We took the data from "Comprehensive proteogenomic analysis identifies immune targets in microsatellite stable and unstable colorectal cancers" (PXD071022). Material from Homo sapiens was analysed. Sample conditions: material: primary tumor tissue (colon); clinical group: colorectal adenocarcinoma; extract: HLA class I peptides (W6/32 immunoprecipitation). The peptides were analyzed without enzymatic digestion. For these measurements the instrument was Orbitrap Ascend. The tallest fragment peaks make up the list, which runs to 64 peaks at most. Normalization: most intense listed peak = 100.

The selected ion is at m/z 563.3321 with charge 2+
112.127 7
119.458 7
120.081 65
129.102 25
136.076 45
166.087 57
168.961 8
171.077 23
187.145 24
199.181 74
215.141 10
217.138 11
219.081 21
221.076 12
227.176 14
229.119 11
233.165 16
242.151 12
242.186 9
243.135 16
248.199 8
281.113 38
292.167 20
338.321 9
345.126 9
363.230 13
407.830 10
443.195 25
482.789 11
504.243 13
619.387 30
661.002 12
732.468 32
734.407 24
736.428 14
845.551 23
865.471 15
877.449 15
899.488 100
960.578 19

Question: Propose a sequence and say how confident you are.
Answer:
1. LLYKTLIDF: 99%

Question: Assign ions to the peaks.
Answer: 120.081: imm F | 136.076: imm Y | 166.087: y_1 | 187.145: TL-CO internal | 199.181: a_2 | 215.141: TL internal | 227.176: b_2 | 229.119: ID internal | 281.113: y_2 | 292.167: YK internal | 619.387: b_5 | 732.468: b_6 | 736.428: y_6 | 845.551: b_7 | 899.488: y_7 | 960.578: b_8

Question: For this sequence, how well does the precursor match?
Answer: Error in ppm: +1.3 (calculated m/z 563.3314).